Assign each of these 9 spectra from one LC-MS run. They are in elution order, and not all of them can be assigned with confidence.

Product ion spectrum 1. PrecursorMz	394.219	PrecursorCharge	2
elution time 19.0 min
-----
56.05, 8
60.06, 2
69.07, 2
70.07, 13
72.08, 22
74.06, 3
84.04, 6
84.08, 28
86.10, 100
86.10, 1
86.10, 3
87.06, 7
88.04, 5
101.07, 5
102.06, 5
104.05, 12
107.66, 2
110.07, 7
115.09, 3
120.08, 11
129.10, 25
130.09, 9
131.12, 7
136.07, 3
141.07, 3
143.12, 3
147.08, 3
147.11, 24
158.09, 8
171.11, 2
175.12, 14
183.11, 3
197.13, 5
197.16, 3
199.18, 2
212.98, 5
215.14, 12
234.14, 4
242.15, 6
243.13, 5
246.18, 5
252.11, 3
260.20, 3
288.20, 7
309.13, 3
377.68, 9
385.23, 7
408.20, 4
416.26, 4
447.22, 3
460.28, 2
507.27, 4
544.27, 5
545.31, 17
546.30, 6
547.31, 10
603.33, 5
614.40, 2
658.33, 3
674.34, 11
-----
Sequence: LEEGALR
P(correct): 70%
Alternative assignments: something else (prob. 30%)
Assignments:
immonium L/I	86.10
y5+	545.31
y1+	175.12
a2+	215.14
y6+	674.34
y1-NH3+	158.09
y2+	288.20
immonium E-H2O	84.04
internal GAL	242.15
immonium E	102.06
b2+	243.13
y4+	416.26
Probably mixed in: NHGVVMPDANK (3+), giving y1+ 147.11, b2+ 252.11, b3+ 309.13, b4+ 408.20, y4+ 447.22, b5+ 507.27, y5+ 544.27

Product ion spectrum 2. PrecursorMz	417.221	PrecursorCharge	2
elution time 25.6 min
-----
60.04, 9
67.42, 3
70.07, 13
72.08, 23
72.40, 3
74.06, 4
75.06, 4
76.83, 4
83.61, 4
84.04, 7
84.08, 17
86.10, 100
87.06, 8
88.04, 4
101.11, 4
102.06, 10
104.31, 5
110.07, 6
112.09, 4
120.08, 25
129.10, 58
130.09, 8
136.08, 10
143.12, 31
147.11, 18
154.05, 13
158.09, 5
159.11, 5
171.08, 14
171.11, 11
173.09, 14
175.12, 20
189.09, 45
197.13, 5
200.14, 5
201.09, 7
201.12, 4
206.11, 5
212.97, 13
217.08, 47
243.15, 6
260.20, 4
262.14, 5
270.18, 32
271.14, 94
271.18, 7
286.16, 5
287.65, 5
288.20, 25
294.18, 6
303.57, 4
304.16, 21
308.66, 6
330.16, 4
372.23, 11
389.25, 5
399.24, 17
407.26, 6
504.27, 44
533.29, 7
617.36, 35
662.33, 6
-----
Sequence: SEISELR
P(correct): 40%
Alternative assignments: SEITDLR (prob. 20%); something else (prob. 40%)
Another sequence also explains some of the peaks.
Assignments (top candidate):
immonium L/I	86.10
b2+	217.08
a2+	189.09
y4+	504.27
y5+	617.36
y2+	288.20
y1+	175.12
immonium E	102.06
a1+	60.04
immonium E-H2O	84.04
y2-NH3+	271.18
y1-NH3+	158.09
b3+	330.16
immonium R-NH3	112.09

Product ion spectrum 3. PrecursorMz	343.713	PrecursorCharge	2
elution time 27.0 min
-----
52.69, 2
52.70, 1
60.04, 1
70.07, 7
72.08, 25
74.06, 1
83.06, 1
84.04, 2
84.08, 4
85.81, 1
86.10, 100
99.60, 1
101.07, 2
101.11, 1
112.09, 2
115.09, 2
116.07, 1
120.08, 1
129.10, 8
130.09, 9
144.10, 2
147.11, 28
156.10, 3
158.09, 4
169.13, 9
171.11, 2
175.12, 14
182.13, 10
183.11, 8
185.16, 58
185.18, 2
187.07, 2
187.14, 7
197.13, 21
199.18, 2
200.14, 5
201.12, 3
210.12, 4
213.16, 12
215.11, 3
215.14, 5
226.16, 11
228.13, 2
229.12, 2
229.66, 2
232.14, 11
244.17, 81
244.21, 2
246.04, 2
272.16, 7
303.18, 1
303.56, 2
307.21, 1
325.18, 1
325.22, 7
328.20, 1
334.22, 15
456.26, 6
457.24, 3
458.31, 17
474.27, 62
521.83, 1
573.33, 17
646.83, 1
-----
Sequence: no peptide assigned

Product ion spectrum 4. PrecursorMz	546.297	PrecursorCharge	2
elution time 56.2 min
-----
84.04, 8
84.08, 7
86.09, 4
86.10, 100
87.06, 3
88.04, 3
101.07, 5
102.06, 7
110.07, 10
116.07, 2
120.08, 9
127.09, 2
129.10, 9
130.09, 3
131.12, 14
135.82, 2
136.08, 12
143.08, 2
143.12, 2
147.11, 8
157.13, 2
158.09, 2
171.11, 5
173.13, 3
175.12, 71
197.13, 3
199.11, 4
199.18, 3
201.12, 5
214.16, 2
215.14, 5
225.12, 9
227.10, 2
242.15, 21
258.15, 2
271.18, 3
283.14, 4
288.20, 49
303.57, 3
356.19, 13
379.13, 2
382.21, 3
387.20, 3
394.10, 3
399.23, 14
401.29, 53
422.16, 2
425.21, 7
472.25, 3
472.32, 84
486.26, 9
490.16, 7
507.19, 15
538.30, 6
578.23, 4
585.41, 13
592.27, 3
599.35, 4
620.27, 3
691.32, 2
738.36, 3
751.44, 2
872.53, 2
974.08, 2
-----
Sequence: no confident match

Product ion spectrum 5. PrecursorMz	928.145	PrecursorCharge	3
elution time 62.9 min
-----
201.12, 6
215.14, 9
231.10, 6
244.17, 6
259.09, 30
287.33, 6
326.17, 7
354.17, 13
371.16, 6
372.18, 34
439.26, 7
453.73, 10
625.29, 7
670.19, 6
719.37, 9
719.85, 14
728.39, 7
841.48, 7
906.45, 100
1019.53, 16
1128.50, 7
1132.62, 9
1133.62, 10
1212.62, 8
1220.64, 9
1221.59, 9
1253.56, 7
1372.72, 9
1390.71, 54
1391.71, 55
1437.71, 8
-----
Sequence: no peptide assigned

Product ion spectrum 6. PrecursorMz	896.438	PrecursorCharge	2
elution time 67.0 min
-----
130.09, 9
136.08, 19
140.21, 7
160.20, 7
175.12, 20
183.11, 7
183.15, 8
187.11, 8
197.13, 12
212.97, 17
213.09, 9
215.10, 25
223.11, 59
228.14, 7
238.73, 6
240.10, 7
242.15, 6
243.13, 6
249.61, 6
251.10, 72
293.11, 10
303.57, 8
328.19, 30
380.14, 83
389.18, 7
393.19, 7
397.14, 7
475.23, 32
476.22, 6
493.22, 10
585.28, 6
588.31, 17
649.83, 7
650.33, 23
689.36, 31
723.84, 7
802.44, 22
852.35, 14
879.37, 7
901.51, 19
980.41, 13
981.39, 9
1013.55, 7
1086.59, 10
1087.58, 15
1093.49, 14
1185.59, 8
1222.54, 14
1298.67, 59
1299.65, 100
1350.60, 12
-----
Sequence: unassigned
Part of the spectrum fits: DVILQELQENDTSMR (2+), giving y1+ 175.12, b2+ 215.10, b3+ 328.19, y3+ 393.19, y7+ 852.35, y8+ 980.41, y9+ 1093.49, y10+ 1222.54, y11+ 1350.60

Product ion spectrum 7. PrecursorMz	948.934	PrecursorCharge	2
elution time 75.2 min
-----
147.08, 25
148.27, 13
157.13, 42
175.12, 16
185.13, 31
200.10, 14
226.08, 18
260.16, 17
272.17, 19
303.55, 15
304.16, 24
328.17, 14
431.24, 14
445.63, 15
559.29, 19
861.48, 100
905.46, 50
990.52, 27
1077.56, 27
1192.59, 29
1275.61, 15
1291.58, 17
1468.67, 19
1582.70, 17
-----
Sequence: unknown

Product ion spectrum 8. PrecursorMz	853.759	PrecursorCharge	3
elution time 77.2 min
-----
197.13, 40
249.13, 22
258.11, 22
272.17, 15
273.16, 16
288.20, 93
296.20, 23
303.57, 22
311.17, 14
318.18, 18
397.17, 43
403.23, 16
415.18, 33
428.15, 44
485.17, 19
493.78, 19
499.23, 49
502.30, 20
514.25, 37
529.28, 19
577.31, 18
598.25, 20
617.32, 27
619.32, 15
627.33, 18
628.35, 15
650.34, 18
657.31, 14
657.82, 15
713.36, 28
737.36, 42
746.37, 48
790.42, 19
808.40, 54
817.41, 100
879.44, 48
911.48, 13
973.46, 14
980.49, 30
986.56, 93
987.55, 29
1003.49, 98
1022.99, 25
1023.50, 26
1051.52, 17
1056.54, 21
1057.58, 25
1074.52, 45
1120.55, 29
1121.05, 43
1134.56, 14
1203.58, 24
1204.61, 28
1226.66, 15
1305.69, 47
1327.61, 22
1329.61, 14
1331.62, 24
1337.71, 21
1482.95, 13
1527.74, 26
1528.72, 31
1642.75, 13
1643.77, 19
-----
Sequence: unidentified

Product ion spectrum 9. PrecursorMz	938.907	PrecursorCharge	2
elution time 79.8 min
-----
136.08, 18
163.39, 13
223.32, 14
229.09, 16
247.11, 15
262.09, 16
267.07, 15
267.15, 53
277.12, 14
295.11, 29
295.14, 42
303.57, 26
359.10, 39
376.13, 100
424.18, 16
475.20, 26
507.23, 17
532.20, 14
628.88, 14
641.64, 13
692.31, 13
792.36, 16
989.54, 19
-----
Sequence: no reliable match

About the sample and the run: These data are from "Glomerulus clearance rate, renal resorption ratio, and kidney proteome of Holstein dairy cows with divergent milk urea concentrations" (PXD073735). The sample was obtained from Bos taurus. Sample details: strain: German Holstein; material: kidney cortex and medulla; medium: total mixed ration, 15% crude protein. Cleaved with trypsin. The peptides were measured on Q Exactive HF.